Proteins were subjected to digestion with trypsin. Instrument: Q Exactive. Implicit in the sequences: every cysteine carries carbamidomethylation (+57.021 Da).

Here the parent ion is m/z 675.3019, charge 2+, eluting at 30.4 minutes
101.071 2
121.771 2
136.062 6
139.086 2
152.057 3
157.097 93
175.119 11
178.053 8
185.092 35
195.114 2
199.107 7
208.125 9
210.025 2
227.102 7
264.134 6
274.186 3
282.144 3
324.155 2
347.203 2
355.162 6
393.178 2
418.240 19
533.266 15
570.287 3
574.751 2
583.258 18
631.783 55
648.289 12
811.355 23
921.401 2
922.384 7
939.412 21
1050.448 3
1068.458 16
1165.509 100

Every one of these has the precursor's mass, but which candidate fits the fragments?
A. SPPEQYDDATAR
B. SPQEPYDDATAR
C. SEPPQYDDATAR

Option A: SPPEQYDDATAR.

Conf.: firm, 99%
Fragment annotation: immonium Q 101.071 | a2 157.097 | y1 175.119 | b2 185.092 | PP internal 195.114 | PE-CO internal 199.107 | PE internal 227.102 | b3-H2O 264.134 | b3 282.144 | PPE internal 324.155 | y3 347.203 | PEQ internal 355.162 | b4-H2O 393.178 | y4 418.240 | y5 533.266 | y10-NH3++ 574.751 | y10++ 583.258 | y11++ 631.783 | y6 648.289 | y7 811.355 | y8-H2O 921.401 | y8-NH3 922.384 | y8 939.412 | y9-H2O 1050.448 | y9 1068.458 | y10 1165.509